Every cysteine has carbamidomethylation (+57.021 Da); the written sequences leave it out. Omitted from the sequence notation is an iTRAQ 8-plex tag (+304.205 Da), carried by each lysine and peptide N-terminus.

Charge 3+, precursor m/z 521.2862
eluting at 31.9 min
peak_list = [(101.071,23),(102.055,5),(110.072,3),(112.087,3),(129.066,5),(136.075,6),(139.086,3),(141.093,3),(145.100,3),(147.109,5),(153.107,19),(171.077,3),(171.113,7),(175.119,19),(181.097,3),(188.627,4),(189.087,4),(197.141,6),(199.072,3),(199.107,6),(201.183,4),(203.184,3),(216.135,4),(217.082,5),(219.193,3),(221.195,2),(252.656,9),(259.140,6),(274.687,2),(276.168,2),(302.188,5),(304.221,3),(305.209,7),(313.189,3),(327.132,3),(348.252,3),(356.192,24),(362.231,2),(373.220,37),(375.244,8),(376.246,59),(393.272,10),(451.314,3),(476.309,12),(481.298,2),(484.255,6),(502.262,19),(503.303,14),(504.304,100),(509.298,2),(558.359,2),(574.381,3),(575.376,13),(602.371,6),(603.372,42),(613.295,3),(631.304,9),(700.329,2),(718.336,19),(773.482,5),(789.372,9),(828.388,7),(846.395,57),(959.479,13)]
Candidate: AQVLGASEEPTR (0.99)
Mods: only the fixed ones; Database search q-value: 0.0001; Order not shown by the fragments: none
Annotated peaks: 504.304 b2 | 376.246 b1 | 846.395 y8 | 603.372 b3 | 373.220 y3 | 356.192 y3-NH3 | 101.071 Imm-Q | 502.262 y4 | 175.119 y1 | 718.336 y6 | 959.479 y9 | 575.376 a3 | 476.309 a2 | 631.304 y5 | 789.372 y7 | 171.113 internal-LG | 828.388 y8-H2O | 199.107 internal-PT | 259.140 y2-NH3 | 484.255 y4-H2O | 217.082 internal-SE | 773.482 b5 | 129.066 internal-GA | 102.055 Imm-E | 189.087 internal-SE-CO | 112.087 Imm-R-NH3 | 348.252 a1 | 199.072 internal-SE-H2O | 613.295 y5-H2O | 181.097 internal-PT-H2O | 700.329 y6-H2O | 276.168 y2

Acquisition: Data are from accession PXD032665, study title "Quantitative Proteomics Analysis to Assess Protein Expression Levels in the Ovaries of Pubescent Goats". Sample from Capra hircus. Recorded for this sample: strain: Anhui white goat; material: ovary; itraq mix: prepubertal and pubertal ovaries. Enzyme used for proteolysis: trypsin. These spectra were measured on Q Exactive HF.